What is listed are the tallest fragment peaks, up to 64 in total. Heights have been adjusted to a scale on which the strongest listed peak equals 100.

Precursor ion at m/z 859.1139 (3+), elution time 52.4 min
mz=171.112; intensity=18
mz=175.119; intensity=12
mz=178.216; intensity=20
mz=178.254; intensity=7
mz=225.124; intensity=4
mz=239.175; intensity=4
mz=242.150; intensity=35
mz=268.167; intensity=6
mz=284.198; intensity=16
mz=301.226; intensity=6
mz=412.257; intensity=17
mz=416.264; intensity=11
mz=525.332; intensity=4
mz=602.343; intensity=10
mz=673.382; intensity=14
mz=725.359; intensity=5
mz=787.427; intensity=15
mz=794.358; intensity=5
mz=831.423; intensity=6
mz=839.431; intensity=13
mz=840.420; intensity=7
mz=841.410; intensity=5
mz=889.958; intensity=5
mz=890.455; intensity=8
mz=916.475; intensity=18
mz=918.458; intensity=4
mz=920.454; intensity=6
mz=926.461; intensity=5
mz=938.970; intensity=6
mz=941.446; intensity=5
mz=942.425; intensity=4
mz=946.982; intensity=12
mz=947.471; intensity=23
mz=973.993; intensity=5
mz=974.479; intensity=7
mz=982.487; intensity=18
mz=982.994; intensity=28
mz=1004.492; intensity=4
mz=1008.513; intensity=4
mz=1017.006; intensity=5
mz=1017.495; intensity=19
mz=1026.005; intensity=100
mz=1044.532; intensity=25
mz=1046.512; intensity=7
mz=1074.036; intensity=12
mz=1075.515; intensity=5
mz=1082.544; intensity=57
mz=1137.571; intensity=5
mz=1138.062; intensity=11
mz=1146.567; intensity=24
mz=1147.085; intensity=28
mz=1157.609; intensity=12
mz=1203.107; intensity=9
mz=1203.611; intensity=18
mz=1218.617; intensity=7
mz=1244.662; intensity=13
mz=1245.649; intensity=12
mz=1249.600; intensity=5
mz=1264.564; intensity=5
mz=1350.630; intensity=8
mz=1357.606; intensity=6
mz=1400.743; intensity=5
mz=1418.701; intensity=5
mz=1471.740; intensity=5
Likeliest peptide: not identified
Measured neutral mass: 2574.320 Da

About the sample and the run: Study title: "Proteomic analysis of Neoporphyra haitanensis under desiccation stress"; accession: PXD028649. The analysed material came from Pyropia haitanensis. The sample was digested using trypsin. Mass spectrometer Orbitrap Fusion Lumos, fragmentation HCD.